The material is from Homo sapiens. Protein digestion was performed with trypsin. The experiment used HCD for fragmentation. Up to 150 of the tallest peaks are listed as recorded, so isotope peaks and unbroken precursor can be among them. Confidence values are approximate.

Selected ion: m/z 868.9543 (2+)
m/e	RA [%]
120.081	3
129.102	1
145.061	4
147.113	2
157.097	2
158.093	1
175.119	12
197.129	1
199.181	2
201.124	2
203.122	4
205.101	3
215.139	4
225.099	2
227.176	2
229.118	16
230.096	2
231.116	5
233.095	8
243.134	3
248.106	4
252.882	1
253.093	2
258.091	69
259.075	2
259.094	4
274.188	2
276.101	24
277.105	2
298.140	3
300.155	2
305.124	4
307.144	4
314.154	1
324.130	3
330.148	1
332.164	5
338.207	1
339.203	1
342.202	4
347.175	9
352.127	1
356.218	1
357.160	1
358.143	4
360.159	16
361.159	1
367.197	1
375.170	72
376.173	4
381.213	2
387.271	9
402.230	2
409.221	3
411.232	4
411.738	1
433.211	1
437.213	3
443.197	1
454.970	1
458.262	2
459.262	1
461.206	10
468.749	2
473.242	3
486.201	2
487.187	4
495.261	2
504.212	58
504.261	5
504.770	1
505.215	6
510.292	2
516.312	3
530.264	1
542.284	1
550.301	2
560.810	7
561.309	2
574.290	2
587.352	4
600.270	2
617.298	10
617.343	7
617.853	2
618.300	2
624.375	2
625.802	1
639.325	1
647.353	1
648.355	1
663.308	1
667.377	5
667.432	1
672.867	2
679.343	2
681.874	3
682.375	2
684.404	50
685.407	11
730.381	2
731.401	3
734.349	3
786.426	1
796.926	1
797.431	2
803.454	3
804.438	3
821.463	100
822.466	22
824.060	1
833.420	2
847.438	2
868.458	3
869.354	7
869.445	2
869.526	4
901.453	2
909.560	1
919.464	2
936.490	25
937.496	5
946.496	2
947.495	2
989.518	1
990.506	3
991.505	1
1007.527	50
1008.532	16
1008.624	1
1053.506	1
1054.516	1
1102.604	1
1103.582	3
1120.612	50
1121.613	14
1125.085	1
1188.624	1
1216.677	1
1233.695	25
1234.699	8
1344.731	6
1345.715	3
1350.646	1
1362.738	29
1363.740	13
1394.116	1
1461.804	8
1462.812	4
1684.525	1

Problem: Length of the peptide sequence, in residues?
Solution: Number of residues: 15.

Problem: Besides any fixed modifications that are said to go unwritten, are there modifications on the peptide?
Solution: Yes; carbamylation on the N-terminus.

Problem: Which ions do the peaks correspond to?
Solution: 821.463 -> y(7); 375.170 -> b(3); 258.091 -> b(2)-H2O; 504.212 -> b(4); 684.404 -> y(6); 1007.527 -> y(9); 1120.612 -> y(10); 1362.738 -> y(12); 1233.695 -> y(11); 936.490 -> y(8); 276.101 -> b(2); 822.466 -> y(7) isotope; 1008.532 -> y(9) isotope; 360.159 -> internal MVE; 229.118 -> internal VE; 1121.613 -> y(10) isotope; 1363.740 -> y(12) isotope; 175.119 -> y(1); 685.407 -> y(6) isotope; 617.298 -> b(5); 387.271 -> y(3); 347.175 -> a(3); 1234.699 -> y(11) isotope; 1461.804 -> y(13); 560.810 -> y(10)++; 505.215 -> b(4) isotope; 1344.731 -> y(12)-H2O; 667.377 -> y(6)-NH3; 937.496 -> y(8) isotope; 231.116 -> internal MV; 342.202 -> internal VEI; 376.173 -> b(3) isotope; 203.122 -> internal MV-CO; 1462.812 -> y(13) isotope; 215.139 -> internal EI-CO; 248.106 -> a(2); 259.094 -> b(2)-H2O isotope; 145.061 -> b(1); 587.352 -> y(5); 411.232 -> y(7)++; 324.130 -> internal ADH; 803.454 -> y(7)-H2O; 804.438 -> y(7)-NH3; 681.874 -> y(12)++; 1345.715 -> y(12)-NH3; 473.242 -> internal MVEI; 731.401 -> y(13)++; 243.134 -> internal EI; 990.506 -> y(9)-NH3; 437.213 -> internal IADH; 1103.582 -> y(10)-NH3; 516.312 -> y(4); 298.140 -> internal PAE; 510.292 -> internal PAELV; 253.093 -> internal DH; 227.176 -> internal II; 274.188 -> y(2); 468.749 -> y(8)++; 672.867 -> y(12)-H2O++; 402.230 -> y(7)-H2O++; 682.375 -> y(12)++ isotope; 618.300 -> b(5) isotope; 199.181 -> internal II-CO; 225.099 -> internal DH-CO; 300.155 -> internal IAD; 486.201 -> b(4)-H2O; 561.309 -> y(10)++ isotope; 919.464 -> y(8)-NH3; 277.105 -> b(2) isotope; 201.124 -> internal VE-CO; 730.381 -> b(6); 495.261 -> y(9)-H2O++; 797.431 -> y(14)++ isotope; 1102.604 -> y(10)-H2O; 1216.677 -> y(11)-NH3; 411.738 -> y(7)++ isotope; 991.505 -> y(9)-NH3 isotope; 1350.646 -> b(12); 989.518 -> y(9)-H2O; 1053.506 -> b(9); 361.159 -> internal MVE isotope; 1054.516 -> b(9) isotope; 796.926 -> y(14)++; 357.160 -> b(3)-H2O; 338.207 -> internal EII-H2O; 158.093 -> y(1)-NH3; 356.218 -> internal EII

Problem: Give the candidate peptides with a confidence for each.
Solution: (+43.01)-TMVEIIADHPAELVR (almost certain, 99%)